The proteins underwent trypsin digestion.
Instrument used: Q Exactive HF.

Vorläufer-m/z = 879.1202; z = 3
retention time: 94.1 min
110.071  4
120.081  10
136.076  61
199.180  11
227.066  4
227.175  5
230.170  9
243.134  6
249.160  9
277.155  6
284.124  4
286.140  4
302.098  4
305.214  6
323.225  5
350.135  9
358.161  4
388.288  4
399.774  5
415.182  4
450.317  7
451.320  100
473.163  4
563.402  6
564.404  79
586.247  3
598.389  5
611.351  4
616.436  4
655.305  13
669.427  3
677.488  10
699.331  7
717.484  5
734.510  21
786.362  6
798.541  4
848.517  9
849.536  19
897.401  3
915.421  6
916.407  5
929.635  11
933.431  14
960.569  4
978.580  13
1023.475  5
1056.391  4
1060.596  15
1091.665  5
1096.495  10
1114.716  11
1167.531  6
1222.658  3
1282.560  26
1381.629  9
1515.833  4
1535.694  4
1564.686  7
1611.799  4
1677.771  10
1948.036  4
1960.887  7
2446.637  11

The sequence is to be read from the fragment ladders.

Precursor m/z 879.1202 at 3+ works out to 2634.339 Da neutral mass.

y ladder (C-terminus first), start = water + proton (19.018):
y1 451.320: +432.302 = K(+304.21)
y2 564.404: +113.084 = L/I
y3 677.488: +113.084 = L/I
y4 734.510: +57.022 = G
y5 849.536: +115.026 = D
y6 978.580: +129.044 = E
y7 1091.665: +113.085 = L/I
Intact peptide (MH+) less the final y ion: 1543.68 = unidentified residues

b fragments, read from the N-terminus, starting with one proton (1.007):
b2 227.175: +226.168 = perhaps L/I + L/I
b 699.331: +472.156 = unidentified residues
b 786.362: +87.031 = S
b 933.431: +147.069 = F
b 1096.495: +163.064 = Y
b 1167.531: +71.036 = A
b 1282.560: +115.029 = D
b 1381.629: +99.069 = V

The complement of y 1091.665 lies 163.06 from b 1381.629: Y

Reading, N- to C-terminus: [gap 226.168][gap 472.156]SFYADVYLEDGLLK(tmtpro) (unresolved stretches are given as masses). Mass does not tell L from I, so L stands for either.

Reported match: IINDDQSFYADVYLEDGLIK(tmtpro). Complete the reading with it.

- II: calculated 226.168, observed 226.168
- NDDQ: calculated 472.155, observed 472.156
The whole peptide comes to 2634.339 Da, against 2634.339 measured.

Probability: 0.99
Annotation: y(1) (451.320) | y(2) (564.404) | imm(Y) (136.076) | b(11) (1282.560) | y(4) (734.510) | y(5) (849.536) | b(8) (933.431) | y(6) (978.580) | a(2) (199.180) | b(9) (1096.495) | imm(F) (120.081) | y(3) (677.488) | b(12) (1381.629) | int(YAD) (350.135) | int(YL-CO) (249.160) | b(6) (699.331) | int(YL) (277.155) | intact tag (305.214) | int(LE) (243.134) | b(8)-H2O (915.421) | b(10) (1167.531) | b(7) (786.362) | y(7) (1091.665) | y(4)-NH3 (717.484) | b(2) (227.175) | b(8)-NH3 (916.407) | y(6)-H2O (960.569) | int(NDDQ) (473.163) | int(ADV) (286.140) | int(LED) (358.161) | int(EDG) (302.098) | int(LEDG) (415.182)